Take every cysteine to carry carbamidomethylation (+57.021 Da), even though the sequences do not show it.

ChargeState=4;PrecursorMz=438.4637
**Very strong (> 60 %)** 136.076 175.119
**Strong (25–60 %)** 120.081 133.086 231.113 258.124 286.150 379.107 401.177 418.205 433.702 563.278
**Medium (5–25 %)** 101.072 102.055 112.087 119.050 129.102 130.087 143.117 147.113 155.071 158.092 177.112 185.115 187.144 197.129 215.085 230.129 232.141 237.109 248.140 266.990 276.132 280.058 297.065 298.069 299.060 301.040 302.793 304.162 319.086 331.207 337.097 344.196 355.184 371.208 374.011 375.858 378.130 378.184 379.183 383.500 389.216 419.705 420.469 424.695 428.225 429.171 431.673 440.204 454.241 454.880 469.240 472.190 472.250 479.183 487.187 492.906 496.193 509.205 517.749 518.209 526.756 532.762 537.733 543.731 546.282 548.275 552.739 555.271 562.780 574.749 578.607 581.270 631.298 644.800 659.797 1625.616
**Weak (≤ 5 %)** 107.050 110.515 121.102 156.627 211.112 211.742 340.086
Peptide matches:
1) QFLTLLEVSTYNER with a calcium ion in place of two protons (+37.947 Da) (unlocalised), probability 0.90
Fragment matches: 101.072 [a1]; 102.055 [Imm-E]; 112.087 [Imm-R-NH3]; 120.081 [Imm-F]; 136.076 [Imm-Y]; 158.092 [y1-NH3]; 175.119 [y1]; 248.140 [a2]; 258.124 [b2-H2O]; 276.132 [b2]; 286.150 [y2-H2O]; 304.162 [y2]; 371.208 [b3-H2O]; 389.216 [b3]; 401.177 [y3-NH3]; 418.205 [y3]; 472.250 [b4-H2O]; 509.205 [y8-H2O++]; 518.209 [y8++]; 574.749 [y9++]; 581.270 [y4]; 631.298 [y10++]

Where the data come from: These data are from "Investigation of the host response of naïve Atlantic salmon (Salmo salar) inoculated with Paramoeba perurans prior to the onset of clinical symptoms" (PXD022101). Species of origin: Salmo salar. The sample: material: blood serum. The enzyme used for digestion was trypsin. Spectra from Q Exactive, fragmentation method HCD.